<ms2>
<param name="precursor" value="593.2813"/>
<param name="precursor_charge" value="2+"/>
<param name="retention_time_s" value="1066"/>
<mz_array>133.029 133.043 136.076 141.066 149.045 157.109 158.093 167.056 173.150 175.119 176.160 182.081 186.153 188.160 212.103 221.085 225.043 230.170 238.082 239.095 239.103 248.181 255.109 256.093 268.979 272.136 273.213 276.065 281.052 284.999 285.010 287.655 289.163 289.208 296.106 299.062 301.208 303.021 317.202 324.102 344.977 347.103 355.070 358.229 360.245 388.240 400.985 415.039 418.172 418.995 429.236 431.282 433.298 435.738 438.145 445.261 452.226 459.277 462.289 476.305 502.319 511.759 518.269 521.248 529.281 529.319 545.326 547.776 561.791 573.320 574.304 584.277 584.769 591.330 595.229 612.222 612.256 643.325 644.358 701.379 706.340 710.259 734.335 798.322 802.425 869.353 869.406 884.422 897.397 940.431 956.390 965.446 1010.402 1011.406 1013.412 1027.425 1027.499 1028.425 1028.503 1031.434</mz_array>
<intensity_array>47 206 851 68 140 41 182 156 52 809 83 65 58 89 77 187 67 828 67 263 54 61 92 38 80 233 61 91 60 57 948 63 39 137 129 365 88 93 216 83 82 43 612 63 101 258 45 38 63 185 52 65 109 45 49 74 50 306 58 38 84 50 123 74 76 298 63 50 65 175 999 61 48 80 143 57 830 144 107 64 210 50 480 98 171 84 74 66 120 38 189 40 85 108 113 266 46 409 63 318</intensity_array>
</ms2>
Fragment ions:
- C(cam) immonium, 133.04
- Y immonium, 136.08
- y1-H2O+, 157.11
- y1-NH3+, 158.09
- y1+, 175.12
- intact tag, 230.17
- y2-NH3+, 272.14
- y2+, 289.16
- a1+, 289.21
- b1+, 317.20
- ADC[Carbamidomethyl] internal, 347.10
- a2+, 360.25
- b2+, 388.24
- a3+, 431.28
- C[Carbamidomethyl]YN internal, 438.15
- y3+, 452.23
- b3+, 459.28
- b4+, 574.30
- precursor-H2O++, 584.28
- precursor-NH3++, 584.77
- y4-NH3+, 595.23
- y4+, 612.26
- a5+, 706.34
- y5-NH3+, 710.26
- b5+, 734.34
- y6+, 798.32
- y7+, 869.35
- a6+, 869.41
- b6+, 897.40
Match: [TMT6plex]-SAADC[Carbamidomethyl]YNR, 99%
PTMs: a TMT 6/10/11-plex tag on the N-terminus and carbamidomethylation on C5
Calculated monoisotopic mass: 1184.5447 Da
Intensity explained: 47%
Backbone bonds with an ion: 7 of 7
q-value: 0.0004
Species: Mus musculus
Observed mass: 1184.548 Da

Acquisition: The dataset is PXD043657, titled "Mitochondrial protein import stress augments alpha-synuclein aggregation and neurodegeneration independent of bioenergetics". Source species: Mus musculus. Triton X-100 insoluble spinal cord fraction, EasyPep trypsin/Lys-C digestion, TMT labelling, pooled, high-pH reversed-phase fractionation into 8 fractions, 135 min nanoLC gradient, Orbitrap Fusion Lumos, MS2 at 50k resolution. Proteins were digested with trypsin. Instrument for these spectra: Orbitrap Fusion Lumos.